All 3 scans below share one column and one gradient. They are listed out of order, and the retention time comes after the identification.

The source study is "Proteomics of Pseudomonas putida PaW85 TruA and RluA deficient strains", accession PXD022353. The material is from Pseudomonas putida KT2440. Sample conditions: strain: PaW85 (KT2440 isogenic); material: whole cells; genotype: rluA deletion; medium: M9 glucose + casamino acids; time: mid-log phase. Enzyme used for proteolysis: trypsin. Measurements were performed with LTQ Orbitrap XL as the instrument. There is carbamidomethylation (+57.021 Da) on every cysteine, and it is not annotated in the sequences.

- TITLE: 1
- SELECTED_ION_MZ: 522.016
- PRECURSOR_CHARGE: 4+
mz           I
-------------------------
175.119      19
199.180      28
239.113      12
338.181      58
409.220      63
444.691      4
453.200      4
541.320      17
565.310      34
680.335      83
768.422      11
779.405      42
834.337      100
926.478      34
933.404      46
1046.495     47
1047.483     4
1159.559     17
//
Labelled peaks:
ion	m/z
b(7)	834.337
y(5)	680.335
y(2)	338.181
b(9)	1046.495
b(8)	933.404
y(6)	779.405
y(4)	565.310
y(7)	926.478
y(1)	175.119
Proposed sequence: FRDEGNDVLLFVDNIYR
Posterior probability: 0.99
Other candidates: none close
RT (min): 220.2

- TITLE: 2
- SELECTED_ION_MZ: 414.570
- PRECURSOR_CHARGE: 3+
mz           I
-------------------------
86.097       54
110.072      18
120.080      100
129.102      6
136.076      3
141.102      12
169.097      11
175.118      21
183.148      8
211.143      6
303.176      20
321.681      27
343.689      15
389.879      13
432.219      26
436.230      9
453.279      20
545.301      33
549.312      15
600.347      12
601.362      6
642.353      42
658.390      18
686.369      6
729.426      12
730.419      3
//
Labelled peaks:
ion	m/z
imm. F	120.080
imm. L/I	86.097
y(5)	642.353
y(4)	545.301
y(5)++	321.681
y(3)	432.219
y(1)	175.118
y(2)	303.176
b(4)	453.279
b(5)	600.347
int PL-CO	183.148
int PL	211.143
Proposed sequence: KNPLFPLEQR
Posterior probability: 0.99
Other candidates: none close
RT (min): 122.0

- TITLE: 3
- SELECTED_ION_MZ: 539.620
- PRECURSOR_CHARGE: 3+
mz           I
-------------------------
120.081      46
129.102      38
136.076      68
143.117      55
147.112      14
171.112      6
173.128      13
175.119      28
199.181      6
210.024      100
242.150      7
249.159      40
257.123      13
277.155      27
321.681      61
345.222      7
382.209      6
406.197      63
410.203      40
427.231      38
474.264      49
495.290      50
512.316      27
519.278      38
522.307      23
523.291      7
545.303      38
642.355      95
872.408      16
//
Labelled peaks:
ion	m/z
y(6)	642.355
imm. Y	136.076
b(3)	406.197
y(6)++	321.681
int VA-CO	143.117
y(4)	474.264
a(2)	249.159
y(5)	545.303
b(4)	519.278
y(1)	175.119
b(2)	277.155
y(8)	872.408
y(3)	345.222
int VA	171.112
Proposed sequence: LYEIIIDDPAEVAR
Posterior probability: 0.99
Other candidates: none close
RT (min): 174.8